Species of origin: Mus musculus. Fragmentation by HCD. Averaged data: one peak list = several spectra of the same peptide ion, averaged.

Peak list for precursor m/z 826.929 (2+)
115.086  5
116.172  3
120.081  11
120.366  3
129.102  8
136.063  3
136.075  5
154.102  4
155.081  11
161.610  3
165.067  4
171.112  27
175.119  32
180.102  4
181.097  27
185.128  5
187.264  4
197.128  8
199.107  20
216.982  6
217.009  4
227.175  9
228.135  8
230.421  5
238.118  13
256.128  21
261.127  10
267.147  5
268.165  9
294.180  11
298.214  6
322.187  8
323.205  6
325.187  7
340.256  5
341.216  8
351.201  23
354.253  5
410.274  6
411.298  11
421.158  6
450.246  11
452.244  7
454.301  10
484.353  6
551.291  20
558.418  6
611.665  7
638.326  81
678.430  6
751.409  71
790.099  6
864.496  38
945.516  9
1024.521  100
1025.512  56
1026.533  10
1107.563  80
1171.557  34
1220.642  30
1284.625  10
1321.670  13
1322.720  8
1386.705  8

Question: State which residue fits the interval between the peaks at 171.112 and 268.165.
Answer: Delta = 97.053; match: proline (P) (residue mass 97.053).

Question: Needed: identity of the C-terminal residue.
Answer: R, arginine.

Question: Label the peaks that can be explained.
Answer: 175.12 y1, 322.19 y2, 450.25 y3, 551.29 y4, 638.33 y5, 751.41 y6, 864.50 y7, 1024.52 y8, 1171.56 y9, 171.11 b2, 268.17 b3, 1107.56 y9-CH4SO, 1220.64 y10-CH4SO, 351.20 b4-H2O, 155.08 GP internal, 181.10 PT-H2O internal, 199.11 PT internal, 227.18 LL internal, 238.12 GPT-H2O internal, 256.13 GPT internal, 261.13 LM[+15.9949] internal, 421.16 LM[+15.9949]C[+57.0215] internal, 120.08 imm F, 1025.51 y8 isotope

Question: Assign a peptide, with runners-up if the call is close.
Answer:
#1 LGPTLM[+15.9949]C[+57.0215]LLSTQFR: secure, 99%

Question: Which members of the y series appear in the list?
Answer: y1, y2, y3, y4, y5, y6, y7, y8 and y9.

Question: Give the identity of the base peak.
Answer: Identity of m/z 1024.521: y8 - the last 8 residues (CLLSTQFR), charge 1+.

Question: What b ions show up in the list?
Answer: b2 and b3.